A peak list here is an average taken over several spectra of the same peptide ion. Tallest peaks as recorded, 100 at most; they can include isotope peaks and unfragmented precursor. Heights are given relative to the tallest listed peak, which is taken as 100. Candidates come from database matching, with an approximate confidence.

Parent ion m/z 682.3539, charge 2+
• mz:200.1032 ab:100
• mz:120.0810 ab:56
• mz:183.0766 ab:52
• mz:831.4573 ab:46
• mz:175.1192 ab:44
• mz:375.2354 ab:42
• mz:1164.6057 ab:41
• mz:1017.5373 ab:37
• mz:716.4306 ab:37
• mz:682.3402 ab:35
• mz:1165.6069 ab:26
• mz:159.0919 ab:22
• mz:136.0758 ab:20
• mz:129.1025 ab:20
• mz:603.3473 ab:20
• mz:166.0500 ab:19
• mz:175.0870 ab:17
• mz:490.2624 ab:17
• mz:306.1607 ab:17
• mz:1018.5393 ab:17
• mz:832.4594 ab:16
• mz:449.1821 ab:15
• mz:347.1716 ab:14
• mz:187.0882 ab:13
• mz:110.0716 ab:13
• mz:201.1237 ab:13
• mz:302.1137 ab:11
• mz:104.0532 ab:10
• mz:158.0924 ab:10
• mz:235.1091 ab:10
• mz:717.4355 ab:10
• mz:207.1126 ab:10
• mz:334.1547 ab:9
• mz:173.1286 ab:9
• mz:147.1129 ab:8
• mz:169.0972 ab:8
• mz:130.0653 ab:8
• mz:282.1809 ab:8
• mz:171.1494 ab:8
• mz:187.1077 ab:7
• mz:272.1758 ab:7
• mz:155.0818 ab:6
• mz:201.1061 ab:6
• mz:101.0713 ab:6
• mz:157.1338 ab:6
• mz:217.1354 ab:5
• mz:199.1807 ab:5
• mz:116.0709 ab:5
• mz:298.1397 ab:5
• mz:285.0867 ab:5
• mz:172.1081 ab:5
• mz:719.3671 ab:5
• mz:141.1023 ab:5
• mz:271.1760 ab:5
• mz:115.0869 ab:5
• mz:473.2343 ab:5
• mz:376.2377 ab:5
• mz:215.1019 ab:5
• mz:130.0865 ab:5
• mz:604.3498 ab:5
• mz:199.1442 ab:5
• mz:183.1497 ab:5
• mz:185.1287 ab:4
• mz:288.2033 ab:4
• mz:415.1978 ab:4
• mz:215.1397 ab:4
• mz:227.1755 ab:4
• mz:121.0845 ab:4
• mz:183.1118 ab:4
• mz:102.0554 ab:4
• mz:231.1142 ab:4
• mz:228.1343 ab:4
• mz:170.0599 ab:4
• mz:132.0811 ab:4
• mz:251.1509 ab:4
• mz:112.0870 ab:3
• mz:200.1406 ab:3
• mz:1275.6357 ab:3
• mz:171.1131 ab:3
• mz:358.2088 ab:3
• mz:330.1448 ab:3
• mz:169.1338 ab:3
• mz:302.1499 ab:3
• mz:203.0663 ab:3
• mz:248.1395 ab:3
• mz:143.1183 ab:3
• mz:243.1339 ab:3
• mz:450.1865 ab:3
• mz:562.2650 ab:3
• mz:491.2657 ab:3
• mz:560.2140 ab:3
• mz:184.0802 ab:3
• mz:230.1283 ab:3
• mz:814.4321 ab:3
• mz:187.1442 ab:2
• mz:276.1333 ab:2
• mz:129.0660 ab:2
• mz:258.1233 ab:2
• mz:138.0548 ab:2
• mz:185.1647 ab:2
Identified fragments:
175.1192 y1 +R
288.2033 y2 +I
375.2354 y3 +S
490.2624 y4 +D
603.3473 y5 +I
716.4306 y6 +L
831.4573 y7 +D
1017.5373 y8 +W
1164.6057 y9 +F
200.1032 b2 +AQ
347.1716 b3 +F
158.0924 y1-17
271.1760 y2-17
358.2088 y3-17
473.2343 y4-17
814.4321 y7-17
1275.6357 y10-17
183.0766 b2-17
330.1448 b3-17
172.1081 a2
173.1286 internal SI-28
183.1118 internal SI-18
199.1807 internal LI-28
201.1237 internal SI
203.0663 internal DS
227.1755 internal LI
248.1395 internal QF-28
276.1333 internal QF
302.1137 internal WD
306.1607 internal FW-28
334.1547 internal FW
415.1978 internal WDL
449.1821 internal FWD
562.2650 internal FWDL
101.0713 Imm-Q
112.0870 Imm-R-17
120.0810 Imm-F
159.0919 Imm-W
121.0845 Imm-F iso1
184.0802 b2-17 iso1
201.1061 b2 iso1
376.2377 y3 iso1
450.1865 internal FWD iso1
491.2657 y4 iso1
604.3498 y5 iso1
717.4355 y6 iso1
832.4594 y7 iso1
1018.5393 y8 iso1
1165.6069 y9 iso1
Call: AQFWDLIDSIR
Posterior probability: 99%
Molecular formula: C63H94N16O18
Theoretical neutral mass: 1362.6932 Da
Intensity explained: 69%
Backbone bonds with an ion: 9 of 10
Residues whose order the peaks leave open: A1-Q2

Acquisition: Sampled organism(s): Escherichia coli. The fragmentation method was HCD.